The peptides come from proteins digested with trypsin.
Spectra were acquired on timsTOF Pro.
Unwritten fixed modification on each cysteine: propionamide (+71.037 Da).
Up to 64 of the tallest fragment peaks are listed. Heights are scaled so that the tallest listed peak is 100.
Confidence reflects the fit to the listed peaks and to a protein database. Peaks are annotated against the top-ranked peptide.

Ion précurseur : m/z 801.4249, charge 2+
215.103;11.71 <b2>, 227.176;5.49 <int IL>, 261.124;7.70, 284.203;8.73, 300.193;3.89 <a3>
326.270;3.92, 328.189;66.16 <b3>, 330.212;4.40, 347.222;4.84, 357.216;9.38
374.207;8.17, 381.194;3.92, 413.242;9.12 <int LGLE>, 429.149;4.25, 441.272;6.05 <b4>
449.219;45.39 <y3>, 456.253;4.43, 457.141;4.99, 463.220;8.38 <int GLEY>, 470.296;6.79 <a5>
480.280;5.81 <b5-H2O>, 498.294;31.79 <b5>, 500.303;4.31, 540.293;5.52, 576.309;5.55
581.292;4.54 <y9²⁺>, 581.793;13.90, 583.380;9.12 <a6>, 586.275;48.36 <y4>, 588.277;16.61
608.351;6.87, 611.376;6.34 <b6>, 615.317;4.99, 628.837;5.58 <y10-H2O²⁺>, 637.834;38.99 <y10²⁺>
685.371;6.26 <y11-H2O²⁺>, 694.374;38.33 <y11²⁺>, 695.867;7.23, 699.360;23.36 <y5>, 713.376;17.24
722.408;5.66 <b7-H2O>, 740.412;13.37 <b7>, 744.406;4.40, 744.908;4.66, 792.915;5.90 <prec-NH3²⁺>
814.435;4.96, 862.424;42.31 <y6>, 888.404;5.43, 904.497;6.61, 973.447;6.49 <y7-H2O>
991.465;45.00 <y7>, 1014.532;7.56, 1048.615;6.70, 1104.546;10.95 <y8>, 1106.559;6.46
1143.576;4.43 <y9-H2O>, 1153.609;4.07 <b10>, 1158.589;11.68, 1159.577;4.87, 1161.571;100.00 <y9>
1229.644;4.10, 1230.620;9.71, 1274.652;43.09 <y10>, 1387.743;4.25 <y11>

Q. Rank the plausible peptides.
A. {"DVILGLEYLHCQK": "99%"}

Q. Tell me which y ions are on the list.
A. y3, y4, y5, y6, y7, y8, y9, y10 and y11.

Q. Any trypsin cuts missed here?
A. Missed sites: 0.